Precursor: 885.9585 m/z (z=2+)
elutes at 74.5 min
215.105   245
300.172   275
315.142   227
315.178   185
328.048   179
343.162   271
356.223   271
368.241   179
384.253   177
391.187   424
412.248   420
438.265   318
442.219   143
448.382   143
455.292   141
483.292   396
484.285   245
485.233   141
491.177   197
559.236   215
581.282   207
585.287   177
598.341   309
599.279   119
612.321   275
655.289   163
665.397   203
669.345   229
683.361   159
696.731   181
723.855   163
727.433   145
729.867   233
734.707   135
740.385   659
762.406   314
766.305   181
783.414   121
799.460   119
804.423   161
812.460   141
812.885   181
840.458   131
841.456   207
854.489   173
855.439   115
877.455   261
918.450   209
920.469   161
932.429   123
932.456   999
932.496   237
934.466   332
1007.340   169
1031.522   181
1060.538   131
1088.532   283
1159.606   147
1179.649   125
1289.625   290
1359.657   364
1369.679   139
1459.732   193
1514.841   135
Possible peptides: {"VAGALAEAGVGLEEITDR": "90%"}
Modifications: none
Molecular formula: C75H127N21O28
Monoisotopic mass: 1769.9159 Da
Mass error: -7.6 ppm
Matched intensity: 33%
Bonds covered: 7 of 17
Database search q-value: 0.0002
Ion assignments: 391.19 y3+; 932.46 y8+; 1031.52 y9+; 1088.53 y10+; 1359.66 y13+; 412.25 b5+; 483.29 b6+; 612.32 b7+; 683.36 b8+; 740.39 b9+; 384.25 a5+; 455.29 a6+; 877.46 parent-NH3++

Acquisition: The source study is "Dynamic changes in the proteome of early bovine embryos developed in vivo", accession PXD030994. Biological source: Bos taurus. The study follows proteome changes across preimplantation development of bovine embryos produced in vivo in superovulated, inseminated donor cows. Pools of embryos at successive stages (8-12 cell, morula, compact morula, blastocyst in these runs) were compared by label-free spectral counting, with pairwise comparisons between consecutive stages. Enzymatic digestion was performed using trypsin. Data acquired on timsTOF Pro.